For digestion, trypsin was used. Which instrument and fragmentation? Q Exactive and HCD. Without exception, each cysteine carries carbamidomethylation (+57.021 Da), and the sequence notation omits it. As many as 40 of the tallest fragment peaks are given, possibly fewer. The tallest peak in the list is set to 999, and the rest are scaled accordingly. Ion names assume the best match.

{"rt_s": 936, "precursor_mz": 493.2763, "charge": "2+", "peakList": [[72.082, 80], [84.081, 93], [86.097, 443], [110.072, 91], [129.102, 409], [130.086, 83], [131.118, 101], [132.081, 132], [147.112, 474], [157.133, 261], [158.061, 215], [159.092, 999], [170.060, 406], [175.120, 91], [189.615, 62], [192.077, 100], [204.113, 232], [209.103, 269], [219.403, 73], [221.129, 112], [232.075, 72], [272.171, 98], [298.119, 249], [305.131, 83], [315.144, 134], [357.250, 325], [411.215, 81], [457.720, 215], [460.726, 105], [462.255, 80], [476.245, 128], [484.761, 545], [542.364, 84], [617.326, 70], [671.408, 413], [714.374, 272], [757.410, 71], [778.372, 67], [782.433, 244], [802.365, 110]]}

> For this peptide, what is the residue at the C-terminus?
It is lysine (K).

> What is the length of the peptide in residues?
Residue count: 8.

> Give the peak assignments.
159.092 [immonium W]; 484.761 [precursor-NH3++]; 147.112 [y1+]; 86.097 [immonium L/I]; 671.408 [y6+]; 129.102 [y1-H2O+]; 357.250 [y3+]; 298.119 [b2-NH3+]; 782.433 [y7-NH3+]; 315.144 [b2+]; 84.081 [immonium K-NH3]; 542.364 [y5+]; 130.086 [y1-NH3+]; 411.215 [b7-H2O++]

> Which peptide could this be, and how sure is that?
  WQEGKPIK [probable, 95%]

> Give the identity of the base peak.
For m/z 159.092, the assignment is immonium W: the immonium ion of tryptophan.